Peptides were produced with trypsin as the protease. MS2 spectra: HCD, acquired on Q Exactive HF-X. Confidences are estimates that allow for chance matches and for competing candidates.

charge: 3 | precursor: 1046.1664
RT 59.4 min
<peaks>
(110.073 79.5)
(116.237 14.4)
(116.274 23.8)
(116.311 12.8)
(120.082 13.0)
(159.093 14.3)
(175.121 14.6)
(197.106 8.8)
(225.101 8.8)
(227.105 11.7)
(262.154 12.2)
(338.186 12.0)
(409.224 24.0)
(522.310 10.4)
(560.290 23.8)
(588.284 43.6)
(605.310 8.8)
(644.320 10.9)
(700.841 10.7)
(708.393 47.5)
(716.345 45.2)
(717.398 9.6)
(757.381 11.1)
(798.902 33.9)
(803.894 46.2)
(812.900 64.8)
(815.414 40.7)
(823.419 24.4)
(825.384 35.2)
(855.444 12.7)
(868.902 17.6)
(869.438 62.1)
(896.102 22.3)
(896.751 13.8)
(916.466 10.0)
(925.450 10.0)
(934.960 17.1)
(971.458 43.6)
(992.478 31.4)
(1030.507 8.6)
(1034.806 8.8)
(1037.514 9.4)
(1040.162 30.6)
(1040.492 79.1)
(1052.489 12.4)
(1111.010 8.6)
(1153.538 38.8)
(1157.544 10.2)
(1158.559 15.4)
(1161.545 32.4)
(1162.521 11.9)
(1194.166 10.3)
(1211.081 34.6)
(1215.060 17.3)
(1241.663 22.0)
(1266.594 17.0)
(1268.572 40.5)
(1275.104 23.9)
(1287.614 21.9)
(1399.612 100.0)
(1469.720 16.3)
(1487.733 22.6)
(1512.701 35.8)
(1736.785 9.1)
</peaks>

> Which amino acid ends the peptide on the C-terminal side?
Arginine, R.

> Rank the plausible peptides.
1. [Gln->pyro-Glu]-QLPEHQVTNQELSHIMDTNDDWIFSR - 0.99

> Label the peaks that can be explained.
1399.612 = y11+, 110.073 = H immonium, 1040.492 = precursor-NH3+++, 812.900 = b14++, 869.438 = b15++, 708.393 = y5+, 803.894 = b14-H2O++, 716.345 = b6+, 588.284 = b5+, 971.458 = y24+++, 815.414 = b7+, 1268.572 = y10+, 1153.538 = y9+, 1512.701 = y12+, 825.384 = y13++, 1211.081 = y20++, 1161.545 = y19++, 992.478 = b17++, 1040.162 = precursor-H2O+++, 823.419 = y6+, 409.224 = y3+, 1275.104 = y21++, 560.290 = a5+, 1487.733 = b13+, 1287.614 = b11+, 868.902 = y14++, 1215.060 = b21++, 934.960 = b16++, 1266.594 = y21-NH3++, 1469.720 = b13-H2O+, 1158.559 = b10+, 175.121 = y1+, 159.093 = W immonium, 120.082 = F immonium, 1052.489 = y8+, 262.154 = y2+, 338.186 = int. LSH, 227.105 = int. PE, 522.310 = y4+, 1157.544 = b20++, 925.450 = y15++, 916.466 = b8+, 1736.785 = y14+, 225.101 = int. SH, 197.106 = int. SH-CO, 1030.507 = b9+, 1111.010 = y18++